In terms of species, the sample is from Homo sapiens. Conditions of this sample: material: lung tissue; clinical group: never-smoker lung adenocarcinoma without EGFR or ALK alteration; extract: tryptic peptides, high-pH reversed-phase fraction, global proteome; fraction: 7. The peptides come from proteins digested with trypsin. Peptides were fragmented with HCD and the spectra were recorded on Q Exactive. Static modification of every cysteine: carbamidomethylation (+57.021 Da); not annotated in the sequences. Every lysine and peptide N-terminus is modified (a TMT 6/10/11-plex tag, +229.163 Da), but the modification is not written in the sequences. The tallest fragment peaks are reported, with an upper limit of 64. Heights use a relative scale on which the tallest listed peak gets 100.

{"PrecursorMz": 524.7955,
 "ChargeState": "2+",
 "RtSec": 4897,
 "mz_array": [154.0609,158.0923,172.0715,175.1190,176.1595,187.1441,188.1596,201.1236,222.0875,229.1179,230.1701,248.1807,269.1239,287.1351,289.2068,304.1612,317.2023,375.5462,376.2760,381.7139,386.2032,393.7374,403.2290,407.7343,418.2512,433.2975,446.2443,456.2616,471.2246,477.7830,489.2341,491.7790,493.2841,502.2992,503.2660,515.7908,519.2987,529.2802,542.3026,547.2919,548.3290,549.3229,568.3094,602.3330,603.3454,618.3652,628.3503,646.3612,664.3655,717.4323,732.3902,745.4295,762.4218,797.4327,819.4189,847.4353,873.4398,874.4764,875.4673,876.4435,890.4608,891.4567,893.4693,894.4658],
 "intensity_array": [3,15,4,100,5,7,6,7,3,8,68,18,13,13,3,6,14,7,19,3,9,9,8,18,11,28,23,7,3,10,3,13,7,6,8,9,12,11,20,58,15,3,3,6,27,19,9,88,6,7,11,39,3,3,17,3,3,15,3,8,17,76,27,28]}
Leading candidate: SETVVER
Assignment confidence: firm
PTMs: only the fixed ones; Theoretical neutral mass: 1047.5763 Da; Mass error: +0.1 ppm; Neutral mass: 1047.576 Da; Order taken from the database: none
Fragment matches: y1 +R (175.1190); y2 +E (304.1612); y3 +V (403.2290); y4 +V (502.2992); y5 +T (603.3454); y6 +E (732.3902); b1 +S (317.2023); b2 +E (446.2443); b3 +T (547.2919); b4 +V (646.3612); b5 +V (745.4295); b6 +E (874.4764); y1-NH3 (158.0923); y2-NH3 (287.1351); y3-NH3 (386.2032); b3-H2O (529.2802); b4-H2O (628.3503); a1 (289.2068); a2 (418.2512); a3 (519.2987); a4 (618.3652); a5 (717.4323); p-H2O 2+ (515.7908); int. TV (201.1236); int. VE (229.1179); cleaved tag (230.1701)